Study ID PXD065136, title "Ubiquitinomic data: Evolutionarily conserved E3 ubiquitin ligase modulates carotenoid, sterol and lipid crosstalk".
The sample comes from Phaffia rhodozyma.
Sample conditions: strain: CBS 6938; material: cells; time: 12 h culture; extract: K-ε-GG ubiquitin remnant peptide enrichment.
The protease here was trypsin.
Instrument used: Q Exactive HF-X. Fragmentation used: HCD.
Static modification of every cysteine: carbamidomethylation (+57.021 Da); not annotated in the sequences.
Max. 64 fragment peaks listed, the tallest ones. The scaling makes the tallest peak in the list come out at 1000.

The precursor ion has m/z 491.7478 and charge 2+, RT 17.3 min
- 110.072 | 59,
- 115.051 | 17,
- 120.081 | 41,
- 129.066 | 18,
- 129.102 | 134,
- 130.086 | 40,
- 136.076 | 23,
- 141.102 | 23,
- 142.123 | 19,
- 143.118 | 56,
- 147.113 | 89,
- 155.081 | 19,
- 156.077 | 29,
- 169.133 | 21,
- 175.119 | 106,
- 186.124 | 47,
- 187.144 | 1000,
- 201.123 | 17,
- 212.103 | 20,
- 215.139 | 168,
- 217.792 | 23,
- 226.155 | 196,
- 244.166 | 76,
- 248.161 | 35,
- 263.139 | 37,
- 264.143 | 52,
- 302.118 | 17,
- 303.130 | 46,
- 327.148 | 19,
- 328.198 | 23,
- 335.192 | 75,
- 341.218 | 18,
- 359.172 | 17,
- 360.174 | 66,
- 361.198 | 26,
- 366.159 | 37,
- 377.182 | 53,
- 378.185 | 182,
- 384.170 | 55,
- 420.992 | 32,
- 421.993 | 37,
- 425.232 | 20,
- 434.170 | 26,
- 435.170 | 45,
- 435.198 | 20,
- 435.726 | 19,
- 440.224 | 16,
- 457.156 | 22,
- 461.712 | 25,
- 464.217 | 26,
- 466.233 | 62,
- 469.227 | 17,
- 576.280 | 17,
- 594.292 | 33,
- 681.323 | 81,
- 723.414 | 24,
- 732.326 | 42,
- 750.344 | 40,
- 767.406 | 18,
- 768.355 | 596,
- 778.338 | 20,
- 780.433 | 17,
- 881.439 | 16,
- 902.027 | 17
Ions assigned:
y1 +K	147.11
y2 +T	248.16
y3 +S	335.19
y4 +M	466.23
y5 +Q	594.29
y6 +S	681.32
y7 +S	768.36
y8 +L	881.44
b2 +TL	215.14
y1-H2O	129.10
y1-NH3	130.09
y5-H2O	576.28
y7-H2O	750.34
a2	187.14
LS internal	201.12
SSQ internal	303.13
SSQM internal	434.17
Rank 1: TLSSQMSTK
Certainty: 0.99
Modified residues: none; Share of listed intensity explained: 58%; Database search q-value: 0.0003; From protein: non-chaperonin molecular chaperone ATPase (A0A0F7SXV6); Species: Phaffia rhodozyma; Observed mass: 981.481 Da; Order not shown by the fragments: none